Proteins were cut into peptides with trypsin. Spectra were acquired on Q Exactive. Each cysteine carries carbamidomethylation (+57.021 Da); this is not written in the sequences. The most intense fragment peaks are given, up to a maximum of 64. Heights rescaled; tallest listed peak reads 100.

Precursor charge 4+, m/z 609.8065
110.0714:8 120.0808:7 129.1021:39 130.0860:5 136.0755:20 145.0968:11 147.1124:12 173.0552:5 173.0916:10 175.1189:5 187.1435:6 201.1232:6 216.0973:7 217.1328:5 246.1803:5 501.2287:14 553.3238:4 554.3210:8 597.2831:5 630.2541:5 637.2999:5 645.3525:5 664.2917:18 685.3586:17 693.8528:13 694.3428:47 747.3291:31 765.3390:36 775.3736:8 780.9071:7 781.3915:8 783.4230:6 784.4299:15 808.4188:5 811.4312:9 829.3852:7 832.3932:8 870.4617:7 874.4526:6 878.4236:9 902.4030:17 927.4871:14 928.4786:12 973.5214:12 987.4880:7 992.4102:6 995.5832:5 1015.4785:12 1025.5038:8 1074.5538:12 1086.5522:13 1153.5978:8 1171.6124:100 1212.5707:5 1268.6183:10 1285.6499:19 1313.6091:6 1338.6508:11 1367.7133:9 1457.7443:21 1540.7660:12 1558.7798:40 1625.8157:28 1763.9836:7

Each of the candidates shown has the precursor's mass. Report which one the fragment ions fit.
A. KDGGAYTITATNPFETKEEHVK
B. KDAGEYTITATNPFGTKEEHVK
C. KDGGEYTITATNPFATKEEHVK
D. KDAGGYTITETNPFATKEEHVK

Candidate B.

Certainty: 99%
Peak identities: 110.0714 [imm H], 120.0808 [imm F], 129.1021 [y1-18], 130.0860 [y1-17], 136.0755 [imm Y], 145.0968 [internal TA-28], 147.1124 [y1], 173.0916 [internal TA], 216.0973 [internal TN], 246.1803 [y2], 501.2287 [b5], 664.2917 [b6], 693.8528 [y12(2+)], 747.3291 [b7-18], 765.3390 [b7], 870.4617 [y7], 878.4236 [b8], 927.4871 [y8], 1074.5538 [y9], 1153.5978 [y10-18], 1171.6124 [y10], 1268.6183 [y11-17], 1285.6499 [y11], 1457.7443 [y13], 1540.7660 [y14-18], 1558.7798 [y14]